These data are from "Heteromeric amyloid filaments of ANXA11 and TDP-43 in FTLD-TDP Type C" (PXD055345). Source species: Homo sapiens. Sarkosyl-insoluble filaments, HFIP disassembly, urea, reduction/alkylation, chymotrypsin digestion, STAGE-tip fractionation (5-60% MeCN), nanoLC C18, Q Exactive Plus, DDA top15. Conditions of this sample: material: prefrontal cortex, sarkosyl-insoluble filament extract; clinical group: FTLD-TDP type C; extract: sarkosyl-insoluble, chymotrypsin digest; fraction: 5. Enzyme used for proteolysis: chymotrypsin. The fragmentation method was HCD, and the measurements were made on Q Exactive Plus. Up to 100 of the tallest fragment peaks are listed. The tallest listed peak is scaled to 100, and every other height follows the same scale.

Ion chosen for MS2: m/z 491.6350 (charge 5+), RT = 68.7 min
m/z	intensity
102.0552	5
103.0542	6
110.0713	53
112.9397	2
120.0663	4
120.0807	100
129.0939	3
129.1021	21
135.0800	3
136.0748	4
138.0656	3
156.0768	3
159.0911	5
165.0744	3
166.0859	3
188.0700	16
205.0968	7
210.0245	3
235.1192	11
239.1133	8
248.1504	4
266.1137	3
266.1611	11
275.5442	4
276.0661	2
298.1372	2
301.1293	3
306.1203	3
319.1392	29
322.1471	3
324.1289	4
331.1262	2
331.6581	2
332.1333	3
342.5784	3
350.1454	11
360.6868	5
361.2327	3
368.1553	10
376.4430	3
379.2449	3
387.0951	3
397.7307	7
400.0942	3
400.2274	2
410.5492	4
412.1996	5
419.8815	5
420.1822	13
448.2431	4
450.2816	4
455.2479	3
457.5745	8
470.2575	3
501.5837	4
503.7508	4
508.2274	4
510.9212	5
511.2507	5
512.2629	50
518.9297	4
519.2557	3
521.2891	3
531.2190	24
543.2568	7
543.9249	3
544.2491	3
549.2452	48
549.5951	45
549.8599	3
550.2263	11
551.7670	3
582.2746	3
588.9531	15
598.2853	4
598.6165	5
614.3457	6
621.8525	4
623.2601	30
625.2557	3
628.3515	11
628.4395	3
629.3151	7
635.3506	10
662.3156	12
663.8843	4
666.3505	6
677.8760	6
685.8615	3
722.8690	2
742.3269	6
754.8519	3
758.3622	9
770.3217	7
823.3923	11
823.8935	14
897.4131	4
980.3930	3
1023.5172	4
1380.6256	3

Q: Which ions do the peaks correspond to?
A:
319.1392 → y2+
420.1822 → y3+
662.3156 → y5+
331.6581 → y5++
266.1611 → b2+
379.2449 → b3+
450.2816 → b4+
666.3505 → b6+
397.7307 → b7++
1023.5172 → b9+
512.2629 → b9++
629.3151 → b11++
419.8815 → b11+++
685.8615 → b12++
457.5745 → b12+++
510.9212 → b13+++
823.3923 → b14++
598.2853 → b15+++
758.3622 → b19+++
301.1293 → y2-H2O+
531.2190 → y4-H2O+
266.1137 → y4-H2O++
248.1504 → b2-H2O+
361.2327 → b3-H2O+
503.7508 → b9-NH3++
235.1192 → internal PH
239.1133 → internal TH
276.0661 → internal C[Carbamidomethyl]D
350.1454 → internal DPH
368.1553 → internal ETH
623.2601 → internal PHLC[Carbamidomethyl]D
102.0552 → imm E
110.0713 → imm H
120.0807 → imm F
136.0748 → imm Y
511.2507 → b13+++ 13C
598.6165 → b15+++ 13C
823.8935 → b14++ 13C

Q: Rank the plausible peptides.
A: HKLATDKNDPHLC[Carbamidomethyl]DFIETHY - confident, 99%

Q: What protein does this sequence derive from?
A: Ferritin heavy chain (FTH1, P02794), residues 119 to 138.

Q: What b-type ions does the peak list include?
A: b2, b3, b4, b6, b7, b9, b11, b12, b13, b14, b15 and b19.

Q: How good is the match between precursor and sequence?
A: m/z (calc) = 491.6360; error = -1.9 ppm.

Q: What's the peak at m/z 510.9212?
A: The ion observed at m/z 510.9212 is b13+++. It represents the first 13 residues (HKLATDKNDPHLC), charge 3+.